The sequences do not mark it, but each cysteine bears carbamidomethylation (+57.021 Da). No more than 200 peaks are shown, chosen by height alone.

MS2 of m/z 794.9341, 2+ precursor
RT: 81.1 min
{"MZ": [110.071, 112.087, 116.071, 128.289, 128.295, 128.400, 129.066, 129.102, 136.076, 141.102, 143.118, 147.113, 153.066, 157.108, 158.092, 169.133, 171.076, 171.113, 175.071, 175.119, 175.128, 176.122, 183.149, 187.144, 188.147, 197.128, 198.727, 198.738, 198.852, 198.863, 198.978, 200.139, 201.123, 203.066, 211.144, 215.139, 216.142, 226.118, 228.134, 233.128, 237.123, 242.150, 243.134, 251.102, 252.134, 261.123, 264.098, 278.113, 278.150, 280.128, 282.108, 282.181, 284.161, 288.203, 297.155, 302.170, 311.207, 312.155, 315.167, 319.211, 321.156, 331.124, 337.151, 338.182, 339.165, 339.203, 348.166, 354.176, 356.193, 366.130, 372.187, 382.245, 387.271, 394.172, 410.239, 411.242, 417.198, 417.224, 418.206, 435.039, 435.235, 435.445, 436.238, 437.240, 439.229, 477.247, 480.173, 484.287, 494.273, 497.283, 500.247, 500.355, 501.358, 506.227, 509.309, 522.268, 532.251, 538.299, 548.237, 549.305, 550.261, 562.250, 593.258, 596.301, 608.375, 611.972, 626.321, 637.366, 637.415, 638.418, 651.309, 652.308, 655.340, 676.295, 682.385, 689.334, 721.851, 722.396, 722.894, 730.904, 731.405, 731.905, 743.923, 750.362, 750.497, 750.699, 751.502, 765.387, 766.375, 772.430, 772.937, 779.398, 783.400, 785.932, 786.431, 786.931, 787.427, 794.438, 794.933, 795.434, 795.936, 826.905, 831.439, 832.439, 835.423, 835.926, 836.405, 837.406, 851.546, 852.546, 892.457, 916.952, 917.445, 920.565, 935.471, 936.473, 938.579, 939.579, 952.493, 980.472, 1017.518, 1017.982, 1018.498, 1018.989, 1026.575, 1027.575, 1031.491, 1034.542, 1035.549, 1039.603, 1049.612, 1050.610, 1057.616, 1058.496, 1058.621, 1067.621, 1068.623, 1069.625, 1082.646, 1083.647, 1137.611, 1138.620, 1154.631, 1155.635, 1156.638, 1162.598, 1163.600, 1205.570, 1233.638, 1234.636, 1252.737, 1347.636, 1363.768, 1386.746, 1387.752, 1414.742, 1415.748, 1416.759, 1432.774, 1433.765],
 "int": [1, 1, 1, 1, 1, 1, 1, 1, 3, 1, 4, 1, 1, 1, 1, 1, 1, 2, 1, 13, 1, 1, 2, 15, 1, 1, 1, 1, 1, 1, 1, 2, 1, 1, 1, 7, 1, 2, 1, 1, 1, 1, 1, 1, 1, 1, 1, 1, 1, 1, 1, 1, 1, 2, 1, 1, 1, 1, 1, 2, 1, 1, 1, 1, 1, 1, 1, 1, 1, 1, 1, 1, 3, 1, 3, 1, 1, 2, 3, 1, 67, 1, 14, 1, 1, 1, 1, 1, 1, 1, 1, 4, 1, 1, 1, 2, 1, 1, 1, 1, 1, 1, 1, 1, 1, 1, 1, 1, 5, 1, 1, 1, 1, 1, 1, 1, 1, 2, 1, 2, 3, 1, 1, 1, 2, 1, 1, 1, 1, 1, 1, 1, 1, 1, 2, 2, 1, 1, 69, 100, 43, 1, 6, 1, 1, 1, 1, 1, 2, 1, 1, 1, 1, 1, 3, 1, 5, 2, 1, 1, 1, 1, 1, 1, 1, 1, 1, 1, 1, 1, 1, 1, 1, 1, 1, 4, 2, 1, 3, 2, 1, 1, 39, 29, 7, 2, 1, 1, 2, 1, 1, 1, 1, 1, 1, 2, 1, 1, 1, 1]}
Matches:
- GAPLAQVVFRDPYR (prob. 0.99)
Modified residues: none | Monoisotopic mass: 1587.8522 Da | Mass error: +0.9 ppm | Intensity explained: 74% | Bonds covered: 10 of 13 | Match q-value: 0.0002 | Protein match: 60s ribosomal protein l2 l8 (A0A0F7SJP3) | Location: 54-67 | Organism: Phaffia rhodozyma | Order not fixed by the main ion series: G1-A2, V8-R10
Fragment assignments: 112.09 immonium R-NH3 | 129.07 b_2 | 136.08 immonium Y | 157.11 y_1-H2O | 158.09 y_1-NH3 | 175.12 y_1 | 176.12 y_1 isotope | 183.15 int(PL-CO) | 200.14 int(QV-CO) | 211.14 int(PL) | 226.12 b_3 | 228.13 int(QV) | 233.13 int(PY-CO) | 261.12 int(PY) | 282.18 int(APL) | 311.21 a_4 | 321.16 y_2-NH3 | 338.18 y_2 | 339.20 b_4 | 382.25 a_5 | 410.24 b_5 | 411.24 b_5 isotope | 417.22 y_3-H2O | 418.21 y_3-NH3 | 435.24 y_3 | 436.24 y_3 isotope | 437.24 y_3 2nd isotope | 509.31 int(PLAQV) | 532.25 y_4-H2O | 538.30 b_6 | 550.26 y_4 | 608.38 int(PLAQVV) | 637.37 b_7 | 689.33 y_5-NH3 | 722.40 y_12-NH3^2 | 722.89 y_12-NH3^2 isotope | 730.90 y_12^2 | 731.41 y_12^2 isotope | 731.91 y_12^2 2nd isotope | 785.93 p-H2O^2 | 794.93 p^2 | 795.43 p^2 isotope | 795.94 p^2 2nd isotope | 835.42 y_6-H2O | 836.41 y_6-NH3 | 837.41 y_6-NH3 isotope | 935.47 y_7-NH3 | 936.47 y_7-NH3 isotope | 952.49 y_7 | 1034.54 y_8-NH3 | 1035.55 y_8-NH3 isotope | 1039.60 b_10 | 1137.61 b_11-NH3 | 1138.62 b_11-NH3 isotope | 1154.63 b_11 | 1155.64 b_11 isotope | 1156.64 b_11 2nd isotope | 1162.60 y_9-NH3 | 1163.60 y_9-NH3 isotope | 1233.64 y_10-NH3 | 1234.64 y_10-NH3 isotope | 1386.75 a_13 | 1387.75 a_13 isotope | 1414.74 b_13 | 1415.75 b_13 isotope | 1416.76 b_13 2nd isotope

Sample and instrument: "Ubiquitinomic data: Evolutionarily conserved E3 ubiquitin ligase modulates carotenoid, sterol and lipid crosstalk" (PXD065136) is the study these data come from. The biological source of the sample is Phaffia rhodozyma. The sample: strain: CBS 6938; genotype: wild type; material: cells; time: 12 h culture; extract: K-ε-GG ubiquitin remnant peptide enrichment. Digestion was done with trypsin. Spectra were recorded on Q Exactive HF-X using HCD fragmentation.